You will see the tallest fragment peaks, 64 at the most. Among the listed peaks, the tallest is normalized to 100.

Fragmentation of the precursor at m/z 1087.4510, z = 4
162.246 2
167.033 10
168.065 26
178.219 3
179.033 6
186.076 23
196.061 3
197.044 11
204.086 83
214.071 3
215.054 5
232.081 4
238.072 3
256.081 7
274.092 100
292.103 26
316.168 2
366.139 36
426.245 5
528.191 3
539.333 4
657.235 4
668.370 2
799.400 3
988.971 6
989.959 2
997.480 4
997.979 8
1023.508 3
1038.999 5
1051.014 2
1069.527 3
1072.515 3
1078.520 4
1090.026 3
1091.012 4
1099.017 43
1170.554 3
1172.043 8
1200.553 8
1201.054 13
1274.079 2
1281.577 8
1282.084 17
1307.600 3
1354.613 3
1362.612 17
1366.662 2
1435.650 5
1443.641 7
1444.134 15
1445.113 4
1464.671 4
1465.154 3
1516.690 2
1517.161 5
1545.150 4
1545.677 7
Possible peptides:
- TN[+2350.8304]ITQEHFSHMELPGPR isolated at M+2	fairly high, 90%
Modifications: an N-glycan of composition HexNAc4Hex5Fuc1NeuAc2 on N2 | Molecular formula: C176H278N32O92S | Calculated mass: 4343.7779 Da | Intensity explained: 78% | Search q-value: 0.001 | Protein match: Retinol-binding protein 3 (RBP3, P10745) | Location: 514-530 | Order taken from the database: T1-H7, S9-H10, P14-R17
Ion assignments: 168.065 is ox HexNAc-2H2O, 186.076 is ox HexNAc-H2O, 204.086 is ox HexNAc, 274.092 is ox NeuAc-H2O, 292.103 is ox NeuAc, 366.139 is ox HexHexNAc, 426.245 is y4, 528.191 is ox Hex2HexNAc, 539.333 is y5, 657.235 is ox HexHexNAcNeuAc, 668.370 is y6, 799.400 is y7, 997.480 is Y0^2, 997.979 is Y0^2 isotope, 1023.508 is y9, 1099.017 is Y1^2, 1170.554 is y10, 1172.043 is Y1+Fuc^2, 1200.553 is Y2^2, 1201.054 is Y2^2 isotope, 1281.577 is Y3^2, 1282.084 is Y3^2 isotope, 1362.612 is Y4^2, 1443.641 is Y5^2, 1444.134 is Y5^2 isotope

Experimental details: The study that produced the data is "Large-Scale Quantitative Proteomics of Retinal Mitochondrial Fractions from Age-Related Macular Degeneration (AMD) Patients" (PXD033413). Organism(s): Homo sapiens. Conditions of this sample: material: retinal pigment epithelium, organelle-enriched fraction; clinical group: early AMD (Minnesota Grading System stage 2). Peptides were produced with trypsin as the protease. Instrument for these spectra: Orbitrap Fusion Lumos.